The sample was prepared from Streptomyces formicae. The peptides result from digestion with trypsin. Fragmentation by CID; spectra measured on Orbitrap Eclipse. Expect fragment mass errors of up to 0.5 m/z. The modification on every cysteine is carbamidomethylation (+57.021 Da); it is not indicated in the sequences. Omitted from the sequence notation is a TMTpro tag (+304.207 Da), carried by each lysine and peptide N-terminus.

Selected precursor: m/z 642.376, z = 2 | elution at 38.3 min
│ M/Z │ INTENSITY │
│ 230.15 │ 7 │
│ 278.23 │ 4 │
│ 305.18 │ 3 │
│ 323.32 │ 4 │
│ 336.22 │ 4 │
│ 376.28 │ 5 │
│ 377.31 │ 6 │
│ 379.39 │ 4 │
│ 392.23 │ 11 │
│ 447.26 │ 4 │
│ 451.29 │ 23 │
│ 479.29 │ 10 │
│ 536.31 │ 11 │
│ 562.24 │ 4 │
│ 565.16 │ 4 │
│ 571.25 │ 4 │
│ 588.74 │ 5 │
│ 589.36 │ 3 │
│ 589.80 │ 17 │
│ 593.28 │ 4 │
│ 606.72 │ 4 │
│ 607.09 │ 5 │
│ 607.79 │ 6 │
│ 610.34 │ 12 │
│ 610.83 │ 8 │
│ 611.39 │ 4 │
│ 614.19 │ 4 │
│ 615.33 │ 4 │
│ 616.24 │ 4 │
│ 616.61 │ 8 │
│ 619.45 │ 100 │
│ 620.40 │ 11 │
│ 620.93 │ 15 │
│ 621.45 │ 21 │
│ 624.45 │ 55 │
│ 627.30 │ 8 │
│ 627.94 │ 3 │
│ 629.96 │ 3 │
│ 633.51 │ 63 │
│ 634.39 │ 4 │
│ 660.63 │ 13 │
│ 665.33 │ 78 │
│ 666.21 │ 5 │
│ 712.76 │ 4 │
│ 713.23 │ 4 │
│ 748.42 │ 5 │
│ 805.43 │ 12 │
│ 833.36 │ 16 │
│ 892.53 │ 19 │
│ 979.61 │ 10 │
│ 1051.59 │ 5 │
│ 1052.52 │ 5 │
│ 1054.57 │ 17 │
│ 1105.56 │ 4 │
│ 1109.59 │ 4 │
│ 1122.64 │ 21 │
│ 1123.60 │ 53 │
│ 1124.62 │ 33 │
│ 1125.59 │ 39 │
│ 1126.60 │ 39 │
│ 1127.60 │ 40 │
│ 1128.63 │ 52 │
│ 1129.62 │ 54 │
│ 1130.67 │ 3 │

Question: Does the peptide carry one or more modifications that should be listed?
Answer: Negative.

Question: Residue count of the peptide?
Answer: Peptide length = 7 residues.

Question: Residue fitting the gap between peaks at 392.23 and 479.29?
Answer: The step is 87.06; serine (S) has residue mass 87.03 and matches it.

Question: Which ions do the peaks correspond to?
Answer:
| m/z | ion |
|---|---|
| 619.45 | y(3) |
| 665.33 | b(4) |
| 633.51 | precursor-18^2 |
| 451.29 | y(1) or a(2) |
| 892.53 | y(6) |
| 833.36 | b(6) |
| 805.43 | y(5) |
| 536.31 | b(3) |
| 392.23 | b(1) |
| 620.40 | y(3) isotope |
| 479.29 | b(2) |
| 666.21 | b(4) isotope |
| 748.42 | y(4) |

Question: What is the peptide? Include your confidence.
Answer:
1. SSGEPAK, secure, 98%